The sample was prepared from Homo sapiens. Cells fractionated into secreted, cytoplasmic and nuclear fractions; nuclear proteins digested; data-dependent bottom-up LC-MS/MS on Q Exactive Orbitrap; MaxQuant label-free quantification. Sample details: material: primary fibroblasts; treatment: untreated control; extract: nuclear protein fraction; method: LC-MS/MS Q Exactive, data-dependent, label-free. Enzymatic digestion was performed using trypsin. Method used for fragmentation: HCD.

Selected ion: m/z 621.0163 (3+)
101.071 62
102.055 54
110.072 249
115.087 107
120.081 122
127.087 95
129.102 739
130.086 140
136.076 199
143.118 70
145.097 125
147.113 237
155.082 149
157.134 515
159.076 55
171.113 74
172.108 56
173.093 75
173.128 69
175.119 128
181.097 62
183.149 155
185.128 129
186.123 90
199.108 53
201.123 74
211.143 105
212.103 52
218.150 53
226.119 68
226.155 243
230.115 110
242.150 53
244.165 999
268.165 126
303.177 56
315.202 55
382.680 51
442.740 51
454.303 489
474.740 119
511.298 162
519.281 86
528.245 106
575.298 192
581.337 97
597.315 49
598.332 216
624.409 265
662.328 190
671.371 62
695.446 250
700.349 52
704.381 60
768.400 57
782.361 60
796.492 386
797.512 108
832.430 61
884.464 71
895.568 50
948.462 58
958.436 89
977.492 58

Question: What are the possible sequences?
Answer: ALKM[+15.9949]HGGGPTVTAGLPLPK
Est. probability: 99%
Not ruled out: none found

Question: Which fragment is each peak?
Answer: y_1 at 147.113, y_2 at 244.165, y_4 at 454.303, y_6 at 624.409, y_7 at 695.446, y_8 at 796.492, y_9 at 895.568, b_2 at 185.128, b_5 at 597.315, b_15^2 at 704.381, y_1-H2O at 129.102, y_1-NH3 at 130.086, y_2-H2O at 226.155, b_10-H2O^2 at 474.740, a_2 at 157.134, int GP-CO at 127.087, int GL-CO at 143.118, int TA-CO at 145.097, int GP at 155.082, int GL at 171.113, int TA at 173.093, int TV-CO at 173.128, int PT-H2O at 181.097, int LP-CO at 183.149, int PT at 199.108, int TV at 201.123, int LP at 211.143, int GGP at 212.103, int TAG at 230.115, int AGL at 242.150, int GLP at 268.165, imm. H at 110.072

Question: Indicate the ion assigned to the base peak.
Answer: m/z 244.165 is y_2: the last 2 residues (PK), charge 1+.

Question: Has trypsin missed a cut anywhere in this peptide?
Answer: 1 left uncut: after K3.